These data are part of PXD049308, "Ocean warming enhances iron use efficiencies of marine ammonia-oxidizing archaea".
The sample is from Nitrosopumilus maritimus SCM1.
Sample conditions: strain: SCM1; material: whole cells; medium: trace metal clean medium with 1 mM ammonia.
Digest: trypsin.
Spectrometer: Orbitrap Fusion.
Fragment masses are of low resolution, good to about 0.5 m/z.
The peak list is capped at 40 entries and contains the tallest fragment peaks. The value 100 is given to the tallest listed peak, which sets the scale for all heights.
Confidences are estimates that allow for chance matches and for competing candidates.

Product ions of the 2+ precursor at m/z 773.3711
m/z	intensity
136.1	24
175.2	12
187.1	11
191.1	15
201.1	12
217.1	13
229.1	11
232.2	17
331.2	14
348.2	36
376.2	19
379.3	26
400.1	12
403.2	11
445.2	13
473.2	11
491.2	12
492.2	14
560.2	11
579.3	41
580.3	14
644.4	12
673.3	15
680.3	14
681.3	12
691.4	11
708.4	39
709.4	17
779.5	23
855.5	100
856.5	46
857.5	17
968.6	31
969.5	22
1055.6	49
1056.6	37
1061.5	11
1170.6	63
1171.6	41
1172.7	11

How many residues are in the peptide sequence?
Residue count: 15.

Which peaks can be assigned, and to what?
m/z 175.2: y1
m/z 232.2: y2
m/z 379.3: y3
m/z 492.2: y4
m/z 579.3: y5
m/z 708.4: y6
m/z 855.5: y7
m/z 968.6: y8
m/z 1055.6: y9
m/z 1170.6: y10
m/z 229.1: b4
m/z 376.2: b5
m/z 491.2: b6
m/z 473.2: b6-H2O
m/z 560.2: b7-H2O
m/z 673.3: b8-H2O
m/z 201.1: a4
m/z 348.2: a5
m/z 691.4: b8 or y6-NH3
m/z 580.3: y5+i
m/z 709.4: y6+i
m/z 856.5: y7+i
m/z 969.5: y8+i
m/z 1056.6: y9+i
m/z 1171.6: y10+i

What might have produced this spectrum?
GGGGFDSIFESIFGR [99%]